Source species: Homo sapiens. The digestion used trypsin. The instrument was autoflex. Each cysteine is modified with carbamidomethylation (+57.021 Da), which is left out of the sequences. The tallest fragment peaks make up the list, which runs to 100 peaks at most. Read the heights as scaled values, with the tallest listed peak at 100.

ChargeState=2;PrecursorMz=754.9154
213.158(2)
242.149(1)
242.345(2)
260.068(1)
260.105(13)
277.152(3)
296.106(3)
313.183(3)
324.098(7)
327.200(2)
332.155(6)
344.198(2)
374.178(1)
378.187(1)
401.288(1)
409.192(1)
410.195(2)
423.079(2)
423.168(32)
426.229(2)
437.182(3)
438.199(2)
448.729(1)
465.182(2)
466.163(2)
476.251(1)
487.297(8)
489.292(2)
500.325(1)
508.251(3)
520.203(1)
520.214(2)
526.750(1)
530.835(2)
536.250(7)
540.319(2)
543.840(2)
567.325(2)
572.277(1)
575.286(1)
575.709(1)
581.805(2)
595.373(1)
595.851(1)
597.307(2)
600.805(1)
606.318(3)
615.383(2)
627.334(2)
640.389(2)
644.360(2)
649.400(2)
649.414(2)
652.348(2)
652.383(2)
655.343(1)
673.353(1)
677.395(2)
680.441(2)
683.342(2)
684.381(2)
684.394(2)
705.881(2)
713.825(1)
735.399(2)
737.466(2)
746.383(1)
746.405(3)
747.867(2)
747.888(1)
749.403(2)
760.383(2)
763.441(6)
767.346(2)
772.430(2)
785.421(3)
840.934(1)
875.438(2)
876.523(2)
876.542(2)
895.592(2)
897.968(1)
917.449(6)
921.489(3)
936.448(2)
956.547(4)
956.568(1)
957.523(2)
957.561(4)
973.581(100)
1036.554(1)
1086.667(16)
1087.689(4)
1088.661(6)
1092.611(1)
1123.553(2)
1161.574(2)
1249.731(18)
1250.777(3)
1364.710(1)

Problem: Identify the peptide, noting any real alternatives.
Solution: VCYLPLNTFLLR - 99%

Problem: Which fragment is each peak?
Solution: 401.288 y3, 649.400 y5, 763.441 y6, 876.523 y7, 973.581 y8, 487.297 y8++, 1086.667 y9, 543.840 y9++, 1249.731 y10, 260.105 b2, 423.168 b3, 536.250 b4, 746.383 b6, 956.547 y8-NH3, 746.405 precursor-NH3++, 277.152 internal YL, 296.106 internal CY-CO, 324.098 internal CY, 437.182 internal CYL, 476.251 internal LNTF

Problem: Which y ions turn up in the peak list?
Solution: y3, y5, y6, y7, y8, y9 and y10.

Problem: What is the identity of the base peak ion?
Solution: The peak at m/z 973.581 is y8: the last 8 residues (PLNTFLLR), charge 1+.

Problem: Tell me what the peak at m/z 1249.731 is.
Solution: The peak at m/z 1249.731 is assigned to y10, which represents the last 10 residues (YLPLNTFLLR), charge 1+.

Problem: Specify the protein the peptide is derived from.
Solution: FERM, ARHGEF and pleckstrin domain-containing protein 1 (FARP1, Q9Y4F1), residues 673 to 684.